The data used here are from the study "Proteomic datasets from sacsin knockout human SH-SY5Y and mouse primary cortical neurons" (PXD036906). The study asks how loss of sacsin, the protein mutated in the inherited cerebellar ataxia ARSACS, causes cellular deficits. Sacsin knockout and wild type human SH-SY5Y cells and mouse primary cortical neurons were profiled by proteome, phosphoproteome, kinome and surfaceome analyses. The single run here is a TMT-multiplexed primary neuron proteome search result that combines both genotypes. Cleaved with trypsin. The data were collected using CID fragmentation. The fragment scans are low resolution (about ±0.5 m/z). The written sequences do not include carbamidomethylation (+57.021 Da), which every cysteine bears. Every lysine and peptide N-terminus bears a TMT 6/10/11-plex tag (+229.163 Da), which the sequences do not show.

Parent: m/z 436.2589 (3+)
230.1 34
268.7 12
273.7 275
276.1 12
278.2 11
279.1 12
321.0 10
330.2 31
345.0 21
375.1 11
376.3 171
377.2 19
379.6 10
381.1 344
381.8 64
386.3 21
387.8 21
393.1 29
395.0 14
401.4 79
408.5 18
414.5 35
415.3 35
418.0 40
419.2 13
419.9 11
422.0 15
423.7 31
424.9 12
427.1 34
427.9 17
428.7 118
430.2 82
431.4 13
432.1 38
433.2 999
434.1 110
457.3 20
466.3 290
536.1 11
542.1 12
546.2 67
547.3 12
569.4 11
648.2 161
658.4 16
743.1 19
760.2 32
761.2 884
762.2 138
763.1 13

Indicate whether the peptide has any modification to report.
No, there is none to report.

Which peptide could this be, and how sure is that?
DSTDLLGK (99%)

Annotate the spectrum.
- 433.2: y2
- 761.2: b5
- 381.1: b5^2
- 466.3: b7^2
- 273.7: y3^2
- 376.3: y1
- 648.2: b4
- 762.2: b5 M+1
- 428.7: b6-H2O^2
- 434.1: y2 M+1
- 430.2: prec-H2O^3
- 546.2: y3
- 432.1: b2
- 330.2: y4^2
- 387.8: y5^2
- 345.0: b1
- 457.3: b7-H2O^2
- 377.2: y1 M+1
- 547.3: y3 M+1